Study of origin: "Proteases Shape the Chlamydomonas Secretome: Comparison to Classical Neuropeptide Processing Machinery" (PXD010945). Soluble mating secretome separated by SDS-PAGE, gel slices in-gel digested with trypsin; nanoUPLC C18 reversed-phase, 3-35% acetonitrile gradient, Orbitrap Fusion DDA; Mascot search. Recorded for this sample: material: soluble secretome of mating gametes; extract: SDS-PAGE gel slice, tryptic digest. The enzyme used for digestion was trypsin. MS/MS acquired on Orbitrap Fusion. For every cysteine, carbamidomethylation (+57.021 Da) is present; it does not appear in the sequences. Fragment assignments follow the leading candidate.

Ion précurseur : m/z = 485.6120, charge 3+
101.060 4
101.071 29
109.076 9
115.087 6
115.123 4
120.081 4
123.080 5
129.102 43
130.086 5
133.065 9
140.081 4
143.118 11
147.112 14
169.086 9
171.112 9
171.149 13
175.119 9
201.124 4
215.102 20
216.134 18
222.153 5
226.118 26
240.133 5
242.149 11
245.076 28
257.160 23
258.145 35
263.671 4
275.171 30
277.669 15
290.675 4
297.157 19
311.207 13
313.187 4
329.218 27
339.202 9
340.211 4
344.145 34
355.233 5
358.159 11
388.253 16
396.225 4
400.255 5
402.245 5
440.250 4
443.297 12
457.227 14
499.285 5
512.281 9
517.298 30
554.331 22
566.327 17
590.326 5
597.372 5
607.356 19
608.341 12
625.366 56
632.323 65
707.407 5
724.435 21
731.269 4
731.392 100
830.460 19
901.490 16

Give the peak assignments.
y6+ at 731.392; y5+ at 632.323; b6+ at 625.366; y1-H2O+ at 129.102; y2-NH3+ at 258.145; int VDE at 344.145; y2+ at 275.171; y4+ at 517.298; imm. Q at 101.071; int DE at 245.076; b3+ at 329.218; int PQ at 226.118; y2-H2O+ at 257.160; b5+ at 554.331; b7+ at 724.435; int VD at 215.102; y7+ at 830.460; int PQA at 297.157; b6-H2O+ at 607.356; b2+ at 216.134; y8+ at 901.490; y3+ at 388.253; b5++ at 277.669; int VDEI at 457.227; y1+ at 147.112; b3-H2O+ at 311.207; b6-NH3+ at 608.341; int AV-CO at 143.118; int DEI at 358.159; int IQ at 242.149; int LPQ at 339.202; int AV at 171.112; y1-NH3+ at 130.086; a6+ at 597.372; b7-NH3+ at 707.407; y4-H2O+ at 499.285; b6++ at 313.187; int PQAV at 396.225

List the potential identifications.
SKLPQAVVDEIQK - 0.99